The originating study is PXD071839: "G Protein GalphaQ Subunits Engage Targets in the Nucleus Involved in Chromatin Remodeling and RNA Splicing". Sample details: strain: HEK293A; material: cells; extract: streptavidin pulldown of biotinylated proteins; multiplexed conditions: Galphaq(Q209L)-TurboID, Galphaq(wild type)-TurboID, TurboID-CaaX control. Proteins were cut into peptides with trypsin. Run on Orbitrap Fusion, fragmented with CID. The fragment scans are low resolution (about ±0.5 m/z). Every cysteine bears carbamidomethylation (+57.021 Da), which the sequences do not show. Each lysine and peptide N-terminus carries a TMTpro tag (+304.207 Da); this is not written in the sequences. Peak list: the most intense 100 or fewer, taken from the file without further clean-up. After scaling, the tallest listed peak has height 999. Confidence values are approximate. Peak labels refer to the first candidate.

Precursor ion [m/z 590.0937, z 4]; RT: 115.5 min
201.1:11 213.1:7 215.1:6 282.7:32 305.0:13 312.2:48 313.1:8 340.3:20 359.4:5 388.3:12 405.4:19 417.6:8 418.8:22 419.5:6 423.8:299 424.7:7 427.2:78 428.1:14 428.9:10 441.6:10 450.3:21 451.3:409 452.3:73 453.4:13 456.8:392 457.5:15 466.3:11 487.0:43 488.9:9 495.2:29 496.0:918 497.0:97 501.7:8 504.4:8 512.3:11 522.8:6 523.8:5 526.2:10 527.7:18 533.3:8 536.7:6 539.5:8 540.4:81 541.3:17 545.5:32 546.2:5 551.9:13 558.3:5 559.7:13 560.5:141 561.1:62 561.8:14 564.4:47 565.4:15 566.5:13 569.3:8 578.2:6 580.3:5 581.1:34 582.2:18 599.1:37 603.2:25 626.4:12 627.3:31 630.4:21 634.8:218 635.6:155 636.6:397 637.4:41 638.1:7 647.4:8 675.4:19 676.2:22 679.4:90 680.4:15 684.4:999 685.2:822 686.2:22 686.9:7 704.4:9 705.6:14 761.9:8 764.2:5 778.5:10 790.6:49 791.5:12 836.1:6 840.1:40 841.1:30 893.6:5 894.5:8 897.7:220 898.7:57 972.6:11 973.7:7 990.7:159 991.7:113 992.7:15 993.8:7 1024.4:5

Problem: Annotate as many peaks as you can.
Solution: 282.7 (y2 2+) | 451.3 (y1) | 452.3 (y1 iso1) | 487.0 (y6-H2O 2+) | 496.0 (y6 2+) | 545.5 (y7 2+) | 564.4 (y2) | 565.4 (y2 iso1) | 634.8 (b6 2+) | 679.4 (y3) | 680.4 (y3 iso1) | 684.4 (b7 2+) | 790.6 (b9 2+) | 840.1 (b10 2+) | 897.7 (b11 2+) | 990.7 (y6) | 991.7 (y6 iso1)

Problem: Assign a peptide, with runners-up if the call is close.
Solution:
1. VEGDMKVPDVDIK [very high, 99%]

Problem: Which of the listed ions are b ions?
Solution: b6, b7, b9, b10 and b11.

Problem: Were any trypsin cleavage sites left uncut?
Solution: The enzyme failed to cut after K6, giving a count of 1.

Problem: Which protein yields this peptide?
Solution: Neuroblast differentiation-associated protein AHNAK (AHNAK, Q09666), residues 3116 to 3128.